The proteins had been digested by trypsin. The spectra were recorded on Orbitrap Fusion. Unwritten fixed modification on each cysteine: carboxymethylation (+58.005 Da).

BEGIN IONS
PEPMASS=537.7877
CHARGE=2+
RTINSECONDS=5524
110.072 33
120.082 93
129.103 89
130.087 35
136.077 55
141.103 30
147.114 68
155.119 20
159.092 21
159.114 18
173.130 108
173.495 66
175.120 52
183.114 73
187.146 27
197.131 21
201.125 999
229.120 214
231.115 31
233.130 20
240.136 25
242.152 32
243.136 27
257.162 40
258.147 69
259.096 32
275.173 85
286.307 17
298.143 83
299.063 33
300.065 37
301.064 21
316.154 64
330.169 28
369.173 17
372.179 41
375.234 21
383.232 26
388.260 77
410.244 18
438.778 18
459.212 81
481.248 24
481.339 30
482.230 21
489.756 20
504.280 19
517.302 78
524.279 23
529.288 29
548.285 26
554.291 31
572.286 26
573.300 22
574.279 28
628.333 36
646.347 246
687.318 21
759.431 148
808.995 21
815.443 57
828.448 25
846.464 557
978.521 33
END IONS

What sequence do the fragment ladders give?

For the precursor at m/z 537.7877 in charge state 2+, the neutral mass is 1073.561 Da.

The y series goes from the C-terminus, and its starting value is water plus a proton (19.018):
y1 147.114: +128.096 = K
y2 275.173: +128.059 = Q
y3 388.260: +113.087 = L/I
y4 517.302: +129.042 = E
y5 646.347: +129.045 = E
y6 759.431: +113.084 = L/I
y7 846.464: +87.033 = S
How far from the last y ion to MH+? 228.10 = a gap that fits D + L/I, or E + V, or M + P, or N + N (order open)

Reading from the N-terminal end, the b series starts at a proton (1.007):
b2 229.120: +228.113 = a gap that fits D + L/I, or E + V, or M + P (order open)
b3 316.154: +87.034 = S

The steps fix <228.113>SLEELQK, where a mass stands for residues that they leave open. Each L may be isoleucine.

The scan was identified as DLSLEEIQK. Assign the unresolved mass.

228.113 Da is DL, whose residues add up to 228.111.
Peptide mass: 1073.560 Da (calculated).

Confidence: 99%
Annotated peaks: 129.103 (y1-H2O), 130.087 (y1-NH3), 147.114 (y1), 201.125 (a2), 229.120 (b2), 242.152 (internal-IQ), 243.136 (internal-LE), 257.162 (y2-H2O), 258.147 (y2-NH3), 259.096 (internal-EE), 275.173 (y2), 298.143 (b3-H2O), 316.154 (b3), 330.169 (internal-SLE), 372.179 (internal-LEE), 388.260 (y3), 459.212 (internal-SLEE), 517.302 (y4), 628.333 (y5-H2O), 646.347 (y5), 759.431 (y6), 828.448 (y7-H2O), 846.464 (y7)